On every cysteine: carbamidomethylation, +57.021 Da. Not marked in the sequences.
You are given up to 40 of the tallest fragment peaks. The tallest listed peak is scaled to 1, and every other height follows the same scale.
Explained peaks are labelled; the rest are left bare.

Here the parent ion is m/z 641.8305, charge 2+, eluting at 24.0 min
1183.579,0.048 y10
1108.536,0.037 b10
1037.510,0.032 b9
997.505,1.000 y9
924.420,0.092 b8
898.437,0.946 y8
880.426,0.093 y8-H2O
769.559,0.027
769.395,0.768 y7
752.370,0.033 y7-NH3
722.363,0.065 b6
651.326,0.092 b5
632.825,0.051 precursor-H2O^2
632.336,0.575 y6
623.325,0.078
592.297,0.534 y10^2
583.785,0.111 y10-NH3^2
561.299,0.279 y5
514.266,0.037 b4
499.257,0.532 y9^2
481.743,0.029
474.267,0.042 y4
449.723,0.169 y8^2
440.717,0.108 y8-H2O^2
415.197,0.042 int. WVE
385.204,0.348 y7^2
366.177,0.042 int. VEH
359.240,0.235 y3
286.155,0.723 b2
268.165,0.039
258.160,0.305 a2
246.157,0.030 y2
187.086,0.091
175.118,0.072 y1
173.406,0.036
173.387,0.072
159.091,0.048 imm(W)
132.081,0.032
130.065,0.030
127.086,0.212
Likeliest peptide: VWVEHASDIAR [very strong]
PTMs: none | Mass error: -0.1 ppm | Backbone bonds with an ion: 10 of 10 | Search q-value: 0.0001 | Protein: Succinate--CoA ligase [ADP-forming] subunit beta (sucC, A0A0D8FTE7) | Position in protein: 88-98 | Organism: Ferrimicrobium acidiphilum | Measured neutral mass: 1281.646 Da | Residues whose order the peaks leave open: none

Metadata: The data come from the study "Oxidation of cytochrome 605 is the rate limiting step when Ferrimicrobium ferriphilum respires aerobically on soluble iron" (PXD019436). The sample was taken from Ferrimicrobium acidiphilum DSM 19497. Recorded for this sample: run type: fraction series; strain: DSM 19497; material: cells; fraction: basic reverse phase fraction 08. Digestion of the proteins employed trypsin. Spectra were acquired by HCD fragmentation; the instrument was Orbitrap Fusion.